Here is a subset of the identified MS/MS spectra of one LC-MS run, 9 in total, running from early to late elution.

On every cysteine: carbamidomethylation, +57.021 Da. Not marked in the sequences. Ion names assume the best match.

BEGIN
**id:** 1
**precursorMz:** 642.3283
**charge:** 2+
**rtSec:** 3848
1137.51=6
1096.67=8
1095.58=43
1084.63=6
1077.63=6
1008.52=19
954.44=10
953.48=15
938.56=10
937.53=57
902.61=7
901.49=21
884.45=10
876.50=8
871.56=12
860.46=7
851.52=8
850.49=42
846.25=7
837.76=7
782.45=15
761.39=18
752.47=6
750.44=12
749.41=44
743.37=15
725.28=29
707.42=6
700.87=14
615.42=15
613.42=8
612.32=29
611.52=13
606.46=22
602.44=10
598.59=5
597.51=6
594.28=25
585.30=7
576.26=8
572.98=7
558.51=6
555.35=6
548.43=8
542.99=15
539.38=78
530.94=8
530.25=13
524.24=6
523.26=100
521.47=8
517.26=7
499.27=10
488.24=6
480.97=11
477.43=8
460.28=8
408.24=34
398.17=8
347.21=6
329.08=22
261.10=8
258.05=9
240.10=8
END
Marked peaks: 258.05 is b3-H2O, 261.10 is y2, 329.08 is b4-H2O, 347.21 is b4, 408.24 is y3, 460.28 is y8-H2O^2+, 517.26 is b6-H2O, 523.26 is y4, 524.24 is y4 M+1, 539.38 is y10-H2O^2+, 548.43 is y10^2+, 743.37 is b8-H2O, 749.41 is y6, 750.44 is y6 M+1, 761.39 is b8, 850.49 is y7, 851.52 is y7 M+1, 876.50 is b9, 937.53 is y8, 938.56 is y8 M+1, 1008.52 is y9, 1077.63 is y10-H2O, 1095.58 is y10, 1096.67 is y10 M+1, 1137.51 is b11
Candidate: STSASTLIDFNK
Confidence: 99%
Mass error: +1.2 ppm | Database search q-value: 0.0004 | Observed mass: 1282.642 Da

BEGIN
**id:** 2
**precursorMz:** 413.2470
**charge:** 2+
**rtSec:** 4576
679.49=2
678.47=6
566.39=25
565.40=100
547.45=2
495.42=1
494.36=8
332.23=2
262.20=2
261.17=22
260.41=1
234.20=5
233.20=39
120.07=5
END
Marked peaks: 233.20 is a2, 260.41 is y2, 261.17 is b2, 332.23 is b3, 494.36 is y4, 495.42 is y4 M+1, 547.45 is y5-H2O, 565.40 is y5, 566.39 is b5, 678.47 is y6, 679.49 is b6
Candidate: FLASFLK
Confidence: 99%
Mass error: -0.2 ppm | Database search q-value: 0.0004 | Observed mass: 824.479 Da

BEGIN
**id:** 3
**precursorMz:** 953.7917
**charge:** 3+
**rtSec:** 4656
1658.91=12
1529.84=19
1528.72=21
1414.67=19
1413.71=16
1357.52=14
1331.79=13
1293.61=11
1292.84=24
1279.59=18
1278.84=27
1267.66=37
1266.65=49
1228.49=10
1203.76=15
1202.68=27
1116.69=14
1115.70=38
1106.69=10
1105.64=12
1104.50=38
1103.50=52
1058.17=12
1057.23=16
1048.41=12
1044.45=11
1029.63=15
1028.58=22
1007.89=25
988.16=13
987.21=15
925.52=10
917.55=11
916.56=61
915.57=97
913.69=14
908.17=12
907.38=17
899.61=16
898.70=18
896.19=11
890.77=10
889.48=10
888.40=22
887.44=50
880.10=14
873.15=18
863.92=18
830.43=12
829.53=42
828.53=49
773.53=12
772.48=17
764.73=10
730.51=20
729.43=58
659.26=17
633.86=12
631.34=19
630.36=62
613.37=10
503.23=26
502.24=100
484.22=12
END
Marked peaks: 484.22 is y4-H2O, 502.24 is y4, 503.23 is y4 M+1, 613.37 is y5-NH3, 630.36 is y5, 633.86 is b10^2+, 659.26 is b5, 729.43 is y6, 730.51 is y6 M+1, 764.73 is b12^2+, 772.48 is b6, 828.53 is y7, 863.92 is b14-H2O^2+, 873.15 is b14^2+, 887.44 is b7, 888.40 is b7 M+1, 907.38 is b15-H2O^2+, 915.57 is y8, 987.21 is y17^2+, 1028.58 is y9, 1029.63 is y9 M+1, 1044.45 is y18^2+, 1057.23 is b18-H2O^2+, 1103.50 is b9, 1104.50 is b9 M+1, 1115.70 is y10 or b19^2+, 1202.68 is y11, 1203.76 is y11 M+1, 1266.65 is b10, 1267.66 is b10 M+1, 1278.84 is y22^2+, 1292.84 is b22^2+, 1331.79 is y12, 1413.71 is b11, 1528.72 is b12, 1529.84 is b12 M+1
Candidate: FRPEEIDSEYFDESSLSVVKPEEK
Confidence: 99%
Mass error: +1.2 ppm | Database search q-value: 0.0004 | Observed mass: 2858.353 Da

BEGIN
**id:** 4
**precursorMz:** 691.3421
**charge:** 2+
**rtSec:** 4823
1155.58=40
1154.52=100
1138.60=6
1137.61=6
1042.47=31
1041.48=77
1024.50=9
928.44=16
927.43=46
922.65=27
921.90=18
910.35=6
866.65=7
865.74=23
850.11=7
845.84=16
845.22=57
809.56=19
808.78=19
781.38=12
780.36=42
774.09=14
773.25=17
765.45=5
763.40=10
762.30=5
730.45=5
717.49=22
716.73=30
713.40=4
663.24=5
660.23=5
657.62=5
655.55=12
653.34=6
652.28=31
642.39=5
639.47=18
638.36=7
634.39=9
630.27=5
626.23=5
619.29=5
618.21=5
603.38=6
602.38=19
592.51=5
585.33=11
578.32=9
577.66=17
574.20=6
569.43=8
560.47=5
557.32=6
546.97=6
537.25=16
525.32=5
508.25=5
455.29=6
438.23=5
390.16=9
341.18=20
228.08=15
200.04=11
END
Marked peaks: 200.04 is a2, 228.08 is b2, 341.18 is b3, 390.16 is y3, 438.23 is b4-NH3, 455.29 is b4, 537.25 is y4, 585.33 is b5-NH3, 602.38 is b5, 603.38 is b5 M+1, 634.39 is y10^2+, 652.28 is y5, 653.34 is y5 M+1, 713.40 is b6-NH3, 730.45 is b6, 762.30 is y6-H2O, 763.40 is y6-NH3, 780.36 is y6, 781.38 is y6 M+1, 845.22 is b7, 910.35 is y7-NH3, 927.43 is y7, 928.44 is y7 M+1, 1024.50 is y8-NH3, 1041.48 is y8, 1042.47 is y8 M+1, 1154.52 is y9, 1155.58 is y9 M+1
Candidate: NILNFQDFNEK
Confidence: 99%
Mass error: +1.6 ppm | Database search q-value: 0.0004 | Observed mass: 1380.670 Da

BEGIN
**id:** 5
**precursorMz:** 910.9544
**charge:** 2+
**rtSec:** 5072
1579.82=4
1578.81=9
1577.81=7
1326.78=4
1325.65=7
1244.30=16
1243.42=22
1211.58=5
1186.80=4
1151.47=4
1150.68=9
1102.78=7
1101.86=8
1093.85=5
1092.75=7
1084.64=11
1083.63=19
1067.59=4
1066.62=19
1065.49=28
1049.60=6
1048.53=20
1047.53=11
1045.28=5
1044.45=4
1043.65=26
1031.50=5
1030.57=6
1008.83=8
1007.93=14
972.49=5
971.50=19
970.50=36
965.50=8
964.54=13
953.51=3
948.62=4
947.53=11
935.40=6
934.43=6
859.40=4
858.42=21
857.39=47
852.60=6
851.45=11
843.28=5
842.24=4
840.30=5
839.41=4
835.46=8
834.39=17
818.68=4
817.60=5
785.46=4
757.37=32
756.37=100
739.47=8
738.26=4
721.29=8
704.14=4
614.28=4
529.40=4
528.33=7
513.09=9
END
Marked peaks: 721.29 is b6-NH3, 756.37 is y6, 757.37 is y6 M+1, 834.39 is b7-NH3, 835.46 is b7-NH3 M+1, 839.41 is y7-H2O, 840.30 is y7-NH3, 851.45 is b7, 852.60 is b7 M+1, 857.39 is y7, 858.42 is y7 M+1, 947.53 is b8-NH3, 948.62 is b8-NH3 M+1, 953.51 is y8-NH3, 964.54 is b8, 965.50 is b8 M+1, 970.50 is y8, 971.50 is y8 M+1, 1047.53 is b9-H2O, 1048.53 is b9-NH3, 1049.60 is b9-NH3 M+1, 1065.49 is b9, 1066.62 is b9 M+1, 1083.63 is y9, 1084.64 is y9 M+1, 1211.58 is y10, 1325.65 is y11, 1326.78 is y11 M+1, 1577.81 is b13, 1578.81 is b13 M+1
Candidate: GFYQNQILTPWNDPK
Confidence: 99%
Mass error: +2.7 ppm | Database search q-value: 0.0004 | Observed mass: 1819.894 Da

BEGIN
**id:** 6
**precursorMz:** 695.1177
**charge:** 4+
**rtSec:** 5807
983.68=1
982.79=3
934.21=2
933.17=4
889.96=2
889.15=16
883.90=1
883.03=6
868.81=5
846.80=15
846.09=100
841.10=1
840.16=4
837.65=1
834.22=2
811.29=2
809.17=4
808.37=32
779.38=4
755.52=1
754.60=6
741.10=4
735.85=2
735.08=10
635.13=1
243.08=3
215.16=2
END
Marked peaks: 243.08 is b2, 735.08 is y19-H2O^3+ or y19-NH3^3+, 754.60 is y13^2+, 779.38 is y20^3+, 808.37 is y21^3+, 811.29 is y14^2+, 846.09 is y22^3+, 868.81 is y15^2+, 889.15 is y23^3+, 933.17 is y16^2+, 982.79 is y17^2+
Candidate: IEISDQKVEDISTEIQIFEEGVKK
Confidence: 90%
Mass error: +1.2 ppm | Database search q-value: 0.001 | Observed mass: 2776.442 Da

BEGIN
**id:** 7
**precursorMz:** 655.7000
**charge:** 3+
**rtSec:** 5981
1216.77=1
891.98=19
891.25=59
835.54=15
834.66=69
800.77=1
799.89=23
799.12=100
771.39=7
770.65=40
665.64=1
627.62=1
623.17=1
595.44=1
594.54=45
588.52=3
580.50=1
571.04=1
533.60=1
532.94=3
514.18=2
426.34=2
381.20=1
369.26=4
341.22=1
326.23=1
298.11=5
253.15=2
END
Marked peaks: 298.11 is b3, 369.26 is b4, 532.94 is y14^3+, 588.52 is y16-H2O^3+, 594.54 is y16^3+, 770.65 is y13^2+, 799.12 is y14^2+, 834.66 is y15^2+, 891.25 is y16^2+
Candidate: AILAGPLNPFIFDSSFKK
Confidence: 90%
Mass error: +0.5 ppm | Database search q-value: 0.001 | Observed mass: 1964.078 Da

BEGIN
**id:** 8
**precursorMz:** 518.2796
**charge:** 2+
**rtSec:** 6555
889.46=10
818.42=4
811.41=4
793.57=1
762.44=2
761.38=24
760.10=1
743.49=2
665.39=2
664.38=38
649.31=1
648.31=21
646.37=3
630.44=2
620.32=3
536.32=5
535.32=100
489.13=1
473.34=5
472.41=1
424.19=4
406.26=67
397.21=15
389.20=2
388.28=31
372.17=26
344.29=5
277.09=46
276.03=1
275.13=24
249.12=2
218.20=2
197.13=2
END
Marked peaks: 197.13 is a2, 218.20 is y2, 275.13 is y3, 344.29 is a3, 372.17 is b3, 388.28 is y4, 389.20 is y4 M+1, 397.21 is y7-H2O^2+, 406.26 is y7^2+, 473.34 is a4, 535.32 is y5, 536.32 is y5 M+1, 620.32 is a5, 646.37 is y6-H2O, 648.31 is b5, 649.31 is b5 M+1, 664.38 is y6, 665.39 is y6 M+1, 743.49 is b6-H2O, 761.38 is b6, 762.44 is b6 M+1, 811.41 is y7, 818.42 is b7, 889.46 is b8
Candidate: (-17.03)-QIFEFLGAK
Confidence: 99%
Mass error: +0.9 ppm | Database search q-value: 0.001 | Observed mass: 1034.545 Da

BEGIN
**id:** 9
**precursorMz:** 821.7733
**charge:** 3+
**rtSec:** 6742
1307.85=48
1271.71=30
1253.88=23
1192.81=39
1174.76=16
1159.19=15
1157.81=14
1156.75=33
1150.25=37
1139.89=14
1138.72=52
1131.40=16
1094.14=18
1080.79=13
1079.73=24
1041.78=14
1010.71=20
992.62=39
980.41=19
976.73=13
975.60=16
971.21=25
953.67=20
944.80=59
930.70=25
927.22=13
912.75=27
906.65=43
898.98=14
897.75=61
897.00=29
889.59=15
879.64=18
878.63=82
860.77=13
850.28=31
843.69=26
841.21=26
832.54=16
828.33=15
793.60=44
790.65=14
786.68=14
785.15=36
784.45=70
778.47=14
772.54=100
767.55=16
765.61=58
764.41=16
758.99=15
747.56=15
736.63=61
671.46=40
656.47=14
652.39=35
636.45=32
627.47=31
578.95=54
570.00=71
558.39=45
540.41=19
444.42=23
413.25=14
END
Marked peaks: 444.42 is y4, 540.41 is y5-H2O or b9^2+, 558.39 is y5, 578.95 is y11^2+, 636.45 is y12^2+, 652.39 is b5, 671.46 is y6, 736.63 is y14^2+, 747.56 is b6-H2O, 765.61 is b6, 767.55 is b13^2+, 772.54 is y7, 793.60 is y15^2+, 841.21 is y16-H2O^2+, 843.69 is y8, 850.28 is y16^2+, 878.63 is b7, 879.64 is b7 M+1, 897.00 is b16^2+, 906.65 is y17^2+, 930.70 is y9, 944.80 is b17-H2O^2+, 953.67 is b17^2+, 971.21 is y18-H2O^2+, 975.60 is b8-NH3, 980.41 is y18^2+, 992.62 is b8, 1010.71 is b18^2+, 1079.73 is b9, 1080.79 is b9 M+1, 1150.25 is b21-H2O^2+, 1156.75 is y11, 1157.81 is y11 M+1, 1159.19 is b21^2+, 1174.76 is b10-H2O, 1192.81 is b10, 1271.71 is y12, 1307.85 is b11
Candidate: LYDLFLLNSIDPESATINPSIK
Confidence: 99%
Mass error: +1.5 ppm | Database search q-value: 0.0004 | Observed mass: 2462.298 Da

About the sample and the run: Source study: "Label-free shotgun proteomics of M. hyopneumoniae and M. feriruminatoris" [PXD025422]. Organisms in this study: Mesomycoplasma hyopneumoniae 232 and Mycoplasma feriruminatoris. Sample details: strain: 232; material: cells; medium: Hayflick medium without glucose with 0.5% sodium pyruvate; time: 48 h growth. Protease for the digest: trypsin. Run on LTQ Orbitrap Velos, fragmented with CID. Fragment tolerance: 0.5 m/z.